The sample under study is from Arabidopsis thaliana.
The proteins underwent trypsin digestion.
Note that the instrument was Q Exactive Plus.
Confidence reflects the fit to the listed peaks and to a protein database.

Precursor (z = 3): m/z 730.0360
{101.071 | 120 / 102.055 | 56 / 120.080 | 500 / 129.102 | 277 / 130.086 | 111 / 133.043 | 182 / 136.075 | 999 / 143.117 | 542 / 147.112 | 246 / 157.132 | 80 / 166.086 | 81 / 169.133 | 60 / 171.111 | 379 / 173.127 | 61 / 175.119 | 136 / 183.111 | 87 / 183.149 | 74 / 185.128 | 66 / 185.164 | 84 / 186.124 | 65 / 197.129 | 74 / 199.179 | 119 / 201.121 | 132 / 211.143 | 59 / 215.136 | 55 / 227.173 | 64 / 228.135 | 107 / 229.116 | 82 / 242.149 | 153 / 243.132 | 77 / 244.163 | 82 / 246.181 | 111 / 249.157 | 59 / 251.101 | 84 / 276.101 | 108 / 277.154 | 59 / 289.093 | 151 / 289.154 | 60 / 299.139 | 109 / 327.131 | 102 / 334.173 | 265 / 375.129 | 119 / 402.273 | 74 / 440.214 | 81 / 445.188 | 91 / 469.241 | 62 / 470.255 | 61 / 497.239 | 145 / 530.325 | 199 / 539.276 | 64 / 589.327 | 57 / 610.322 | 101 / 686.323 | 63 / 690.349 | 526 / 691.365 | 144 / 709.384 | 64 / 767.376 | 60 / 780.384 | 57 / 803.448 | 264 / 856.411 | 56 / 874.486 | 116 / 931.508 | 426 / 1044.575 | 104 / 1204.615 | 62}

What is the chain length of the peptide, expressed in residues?
It contains 20 residues.

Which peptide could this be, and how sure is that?
* AVYYIVM(+15.99)QC(+57.02)LGAIC(+57.02)GAGVVK - 99%

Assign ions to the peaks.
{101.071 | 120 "Q immonium" / 102.055 | 56 "?" / 120.080 | 500 "?" / 129.102 | 277 "y1-H2O" / 130.086 | 111 "y1-NH3" / 133.043 | 182 "C(cam) immonium" / 136.075 | 999 "Y immonium" / 143.117 | 542 "a2" / 147.112 | 246 "y1" / 157.132 | 80 "internal-AI-CO" / 166.086 | 81 "?" / 169.133 | 60 "?" / 171.111 | 379 "b2" / 173.127 | 61 "y3(2+)" / 175.119 | 136 "?" / 183.111 | 87 "?" / 183.149 | 74 "?" / 185.128 | 66 "internal-AI" / 185.164 | 84 "?" / 186.124 | 65 "?" / 197.129 | 74 "?" / 199.179 | 119 "?" / 201.121 | 132 "?" / 211.143 | 59 "?" / 215.136 | 55 "?" / 227.173 | 64 "?" / 228.135 | 107 "internal-AGV" / 229.116 | 82 "?" / 242.149 | 153 "internal-LGA" / 243.132 | 77 "?" / 244.163 | 82 "?" / 246.181 | 111 "y2" / 249.157 | 59 "internal-YI-CO" / 251.101 | 84 "?" / 276.101 | 108 "internal-M(+15.99)Q" / 277.154 | 59 "internal-YI" / 289.093 | 151 "internal-QC(+57.02)" / 289.154 | 60 "?" / 299.139 | 109 "internal-YY-CO" / 327.131 | 102 "internal-YY" / 334.173 | 265 "b3" / 375.129 | 119 "?" / 402.273 | 74 "y4" / 440.214 | 81 "internal-YYI" / 445.188 | 91 "?" / 469.241 | 62 "a4" / 470.255 | 61 "?" / 497.239 | 145 "b4" / 530.325 | 199 "y6" / 539.276 | 64 "?" / 589.327 | 57 "?" / 610.322 | 101 "b5" / 686.323 | 63 "?" / 690.349 | 526 "y7" / 691.365 | 144 "b6-H2O" / 709.384 | 64 "b6" / 767.376 | 60 "?" / 780.384 | 57 "?" / 803.448 | 264 "y8" / 856.411 | 56 "b7" / 874.486 | 116 "y9" / 931.508 | 426 "y10" / 1044.575 | 104 "y11" / 1204.615 | 62 "y12"}